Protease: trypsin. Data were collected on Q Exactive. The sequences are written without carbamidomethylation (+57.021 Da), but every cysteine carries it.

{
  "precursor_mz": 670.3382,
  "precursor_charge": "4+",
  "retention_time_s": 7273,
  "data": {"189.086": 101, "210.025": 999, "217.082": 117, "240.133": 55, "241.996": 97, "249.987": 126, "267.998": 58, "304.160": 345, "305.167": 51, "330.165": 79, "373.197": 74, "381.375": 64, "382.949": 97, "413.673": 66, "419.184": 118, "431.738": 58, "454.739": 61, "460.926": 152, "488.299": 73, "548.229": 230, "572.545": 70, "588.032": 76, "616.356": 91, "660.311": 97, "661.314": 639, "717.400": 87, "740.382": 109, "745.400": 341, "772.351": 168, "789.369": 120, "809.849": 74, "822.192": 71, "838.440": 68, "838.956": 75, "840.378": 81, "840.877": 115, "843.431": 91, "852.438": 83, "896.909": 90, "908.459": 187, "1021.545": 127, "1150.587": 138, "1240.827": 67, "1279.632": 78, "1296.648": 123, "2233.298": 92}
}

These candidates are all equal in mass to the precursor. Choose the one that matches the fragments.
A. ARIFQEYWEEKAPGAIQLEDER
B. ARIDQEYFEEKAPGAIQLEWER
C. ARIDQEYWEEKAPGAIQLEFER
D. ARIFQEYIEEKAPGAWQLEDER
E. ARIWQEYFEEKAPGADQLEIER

Option: D; peptide: ARIFQEYIEEKAPGAWQLEDER. The matched b and y ions number 11 for A, 2 for B, 1 for C, 15 for D and 1 for E.

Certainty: 99%
Peak annotations: 304.160 y2+, 373.197 b6++, 419.184 y3+, 454.739 b7++, 488.299 b4+, 548.229 y4+, 616.356 b5+, 661.314 y5+, 717.400 a6+, 745.400 b6+, 772.351 y6-NH3+, 789.369 y6+, 843.431 b15-H2O++, 852.438 b15++, 908.459 b7+, 1021.545 b8+, 1150.587 b9+, 1279.632 b10+